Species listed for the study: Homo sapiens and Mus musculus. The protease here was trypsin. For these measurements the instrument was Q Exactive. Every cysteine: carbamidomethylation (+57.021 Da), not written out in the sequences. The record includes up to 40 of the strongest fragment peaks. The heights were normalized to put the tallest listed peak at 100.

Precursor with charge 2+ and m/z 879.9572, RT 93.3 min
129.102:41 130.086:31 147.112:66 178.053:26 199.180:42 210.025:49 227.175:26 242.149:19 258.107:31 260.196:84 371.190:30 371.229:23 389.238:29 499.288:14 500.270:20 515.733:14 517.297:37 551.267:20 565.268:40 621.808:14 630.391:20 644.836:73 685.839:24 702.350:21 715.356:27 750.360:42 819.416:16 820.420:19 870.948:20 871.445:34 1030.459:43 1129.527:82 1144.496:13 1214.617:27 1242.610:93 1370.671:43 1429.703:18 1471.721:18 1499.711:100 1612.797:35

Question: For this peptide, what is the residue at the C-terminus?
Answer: That is lysine (K).

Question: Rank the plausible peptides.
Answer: LIEDGRGCEVIQEIK [high, 99%]

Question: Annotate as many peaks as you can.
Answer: b13 at 1499.71, b11 at 1242.61, y2 at 260.20, b10 at 1129.53, y11^2 at 644.84, y1 at 147.11, b12 at 1370.67, b9 at 1030.46, b13^2 at 750.36, a2 at 199.18, y1-H2O at 129.10, b10^2 at 565.27, y4 at 517.30, b14 at 1612.80, parent-NH3^2 at 871.45, y1-NH3 at 130.09, internal QE at 258.11, internal IQE at 371.19, y3 at 389.24, y10-NH3 at 1214.62, b2 at 227.18, b12^2 at 685.84, y3-H2O at 371.23, y12^2 at 702.35, y4-NH3 at 500.27, parent-H2O^2 at 870.95, internal IQ at 242.15, a13 at 1471.72, b11^2 at 621.81, b9^2 at 515.73, y4-H2O at 499.29